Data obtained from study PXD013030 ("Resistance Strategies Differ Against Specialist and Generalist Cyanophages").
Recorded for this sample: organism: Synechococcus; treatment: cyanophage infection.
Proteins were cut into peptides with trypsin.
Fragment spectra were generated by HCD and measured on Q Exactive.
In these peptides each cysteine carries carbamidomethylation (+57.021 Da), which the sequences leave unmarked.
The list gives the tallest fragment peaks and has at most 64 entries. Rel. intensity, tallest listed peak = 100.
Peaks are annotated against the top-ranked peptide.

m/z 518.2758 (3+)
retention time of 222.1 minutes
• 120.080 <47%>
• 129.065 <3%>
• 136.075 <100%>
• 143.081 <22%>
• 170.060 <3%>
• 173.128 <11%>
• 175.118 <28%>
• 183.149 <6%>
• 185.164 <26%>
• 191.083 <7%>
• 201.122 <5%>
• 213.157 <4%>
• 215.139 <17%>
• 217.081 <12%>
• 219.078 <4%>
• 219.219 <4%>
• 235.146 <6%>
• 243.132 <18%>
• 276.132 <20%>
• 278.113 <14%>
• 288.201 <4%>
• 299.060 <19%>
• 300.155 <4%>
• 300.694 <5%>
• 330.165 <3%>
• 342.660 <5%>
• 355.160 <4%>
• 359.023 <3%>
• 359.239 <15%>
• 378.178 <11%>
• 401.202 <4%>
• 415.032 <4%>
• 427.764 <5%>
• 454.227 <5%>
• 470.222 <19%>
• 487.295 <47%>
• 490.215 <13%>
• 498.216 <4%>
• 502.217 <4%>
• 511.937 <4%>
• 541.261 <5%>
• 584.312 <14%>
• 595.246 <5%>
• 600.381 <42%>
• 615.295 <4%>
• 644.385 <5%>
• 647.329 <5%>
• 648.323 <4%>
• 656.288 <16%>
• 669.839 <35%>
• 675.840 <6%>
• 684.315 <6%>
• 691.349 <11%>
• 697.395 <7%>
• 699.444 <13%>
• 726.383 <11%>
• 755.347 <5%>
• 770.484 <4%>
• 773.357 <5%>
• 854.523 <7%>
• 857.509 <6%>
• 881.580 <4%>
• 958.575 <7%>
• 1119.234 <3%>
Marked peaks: {"Imm-Y": 136.075, "y1": 175.118, "a2": 191.083, "b2": 219.078, "y2": 288.201, "y5++": 300.694, "y3": 359.239, "y4": 487.295, "b5": 595.246, "y5": 600.381, "y6": 699.444, "y7": 770.484, "y8": 857.509, "y9": 958.575}
Shortlist:
  SMYNVTSAVIQALR, confident, 99%
Modified residues: none | Theoretical neutral mass: 1551.8079 Da | Precursor error: -1.5 ppm | Intensity explained: 37% | Cleavages seen: 10 of 13 | Observed mass: 1551.806 Da | Order not shown by the fragments: S1-M2, Y3-V5